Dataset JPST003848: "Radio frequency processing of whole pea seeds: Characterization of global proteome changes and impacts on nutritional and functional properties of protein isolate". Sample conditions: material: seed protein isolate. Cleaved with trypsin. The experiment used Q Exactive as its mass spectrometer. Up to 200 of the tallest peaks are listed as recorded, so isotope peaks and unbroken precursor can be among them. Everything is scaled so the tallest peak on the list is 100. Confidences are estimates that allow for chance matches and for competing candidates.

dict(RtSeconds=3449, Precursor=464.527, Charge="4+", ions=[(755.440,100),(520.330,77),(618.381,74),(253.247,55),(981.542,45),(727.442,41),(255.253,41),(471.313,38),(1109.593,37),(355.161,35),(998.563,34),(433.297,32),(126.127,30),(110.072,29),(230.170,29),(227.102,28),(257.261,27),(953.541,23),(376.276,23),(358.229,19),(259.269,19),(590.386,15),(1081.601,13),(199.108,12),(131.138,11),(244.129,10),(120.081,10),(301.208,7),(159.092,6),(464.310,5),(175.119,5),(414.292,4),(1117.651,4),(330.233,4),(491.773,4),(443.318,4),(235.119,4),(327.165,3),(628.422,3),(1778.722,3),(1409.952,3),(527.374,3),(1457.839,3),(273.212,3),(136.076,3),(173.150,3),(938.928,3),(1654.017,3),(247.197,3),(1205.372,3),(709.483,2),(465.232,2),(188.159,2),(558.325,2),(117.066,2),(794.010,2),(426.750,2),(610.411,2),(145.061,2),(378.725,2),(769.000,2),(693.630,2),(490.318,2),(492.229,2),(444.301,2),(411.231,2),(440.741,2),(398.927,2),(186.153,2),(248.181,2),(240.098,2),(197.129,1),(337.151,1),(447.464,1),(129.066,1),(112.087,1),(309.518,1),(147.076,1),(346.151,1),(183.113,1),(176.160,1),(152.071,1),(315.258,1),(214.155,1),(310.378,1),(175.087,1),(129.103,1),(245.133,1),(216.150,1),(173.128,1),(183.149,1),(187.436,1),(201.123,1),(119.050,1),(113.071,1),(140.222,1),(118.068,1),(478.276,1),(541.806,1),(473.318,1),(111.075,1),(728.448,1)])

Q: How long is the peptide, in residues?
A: The peptide has 12 residues.

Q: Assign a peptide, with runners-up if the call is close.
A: (tmt)-QLFHPEQLISGK(tmt) (confidence 0.99)

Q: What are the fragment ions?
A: b4+ 755.440, y3+ 520.330, b3+ 618.381, b6+ 981.542, a4+ 727.442, b2+ 471.313, b7+ 1109.593, int PEQ 355.161, y2+ 433.297, tag reporter 126.127, imm(H) 110.072, tag ion 230.170, int PE 227.102, a6+ 953.541, y1+ 376.276, b1+ 358.229, a3+ 590.386, a7+ 1081.601, int PE-CO 199.108, tag reporter 131.138, imm(F) 120.081, a1+ 330.233, a2+ 443.318, int HP 235.119, int SG-CO 117.066, b5++ 426.750, int SG 145.061, int PEQ-H2O 337.151, int IS-H2O 183.113, int IS-CO 173.128, int IS 201.123, int SG-CO 13C 118.068, imm(H) 13C 111.075, a4+ 13C 728.448